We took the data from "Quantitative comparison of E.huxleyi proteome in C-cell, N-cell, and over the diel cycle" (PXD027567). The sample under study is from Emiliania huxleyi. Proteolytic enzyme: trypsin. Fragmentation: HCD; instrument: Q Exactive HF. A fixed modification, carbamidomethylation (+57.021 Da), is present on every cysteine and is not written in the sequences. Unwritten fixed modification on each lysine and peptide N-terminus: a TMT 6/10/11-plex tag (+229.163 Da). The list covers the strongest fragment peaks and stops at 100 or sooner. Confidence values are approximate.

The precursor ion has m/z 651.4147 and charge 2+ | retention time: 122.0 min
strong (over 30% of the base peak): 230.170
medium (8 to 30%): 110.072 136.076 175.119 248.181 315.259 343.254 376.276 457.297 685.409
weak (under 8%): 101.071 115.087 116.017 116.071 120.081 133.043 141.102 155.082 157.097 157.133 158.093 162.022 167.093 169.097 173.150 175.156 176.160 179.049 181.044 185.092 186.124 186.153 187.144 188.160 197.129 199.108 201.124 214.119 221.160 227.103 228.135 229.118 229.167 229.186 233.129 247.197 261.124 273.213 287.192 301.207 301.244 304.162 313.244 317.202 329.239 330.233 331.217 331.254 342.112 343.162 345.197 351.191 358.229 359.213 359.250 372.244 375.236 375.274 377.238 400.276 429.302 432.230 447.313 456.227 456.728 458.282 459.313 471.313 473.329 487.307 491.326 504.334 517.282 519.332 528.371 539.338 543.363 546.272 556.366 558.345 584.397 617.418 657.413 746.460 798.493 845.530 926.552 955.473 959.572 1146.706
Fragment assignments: 376.276 y1 | 504.334 y2 | 617.418 y3 | 746.460 y4 | 845.530 y5 | 959.572 y6 | 343.254 b1 | 457.297 b2 | 556.366 b3 | 685.409 b4 | 798.493 b5 | 926.552 b6 | 359.250 y1-NH3 | 487.307 y2-NH3 | 539.338 b3-NH3 | 315.259 a1 | 429.302 a2 | 528.371 a3 | 657.413 a4 | 343.162 int. NVE | 101.071 immonium Q | 230.170 whole tag
Candidate peptides:
- LNVELQK - confident
Precursor neutral mass: 1300.815 Da